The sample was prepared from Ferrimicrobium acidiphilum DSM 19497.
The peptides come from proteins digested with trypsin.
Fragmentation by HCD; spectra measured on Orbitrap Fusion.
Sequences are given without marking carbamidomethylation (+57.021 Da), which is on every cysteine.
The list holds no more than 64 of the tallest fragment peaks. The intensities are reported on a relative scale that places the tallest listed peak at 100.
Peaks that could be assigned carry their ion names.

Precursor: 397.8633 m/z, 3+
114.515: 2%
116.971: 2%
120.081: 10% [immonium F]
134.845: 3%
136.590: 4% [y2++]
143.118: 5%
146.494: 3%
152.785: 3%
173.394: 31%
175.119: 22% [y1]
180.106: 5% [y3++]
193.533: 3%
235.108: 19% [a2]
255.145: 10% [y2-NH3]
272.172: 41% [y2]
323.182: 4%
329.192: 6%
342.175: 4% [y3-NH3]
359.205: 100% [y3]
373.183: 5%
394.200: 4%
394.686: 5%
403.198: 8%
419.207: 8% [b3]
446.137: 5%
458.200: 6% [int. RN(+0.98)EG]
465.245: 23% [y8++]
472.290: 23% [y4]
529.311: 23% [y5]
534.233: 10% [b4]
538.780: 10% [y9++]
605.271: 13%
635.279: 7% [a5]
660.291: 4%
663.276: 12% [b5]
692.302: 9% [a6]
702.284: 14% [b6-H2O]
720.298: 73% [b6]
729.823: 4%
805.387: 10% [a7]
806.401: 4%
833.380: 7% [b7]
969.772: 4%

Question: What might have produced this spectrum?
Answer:
1. DFRN(+0.98)EGLSPR, 99%

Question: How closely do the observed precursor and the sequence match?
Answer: Theory gives m/z 397.8633; the error is then +0.1 ppm.

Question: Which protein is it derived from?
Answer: Lysine--tRNA ligase (lysS, A0A0D8FV51), residues 234 to 243.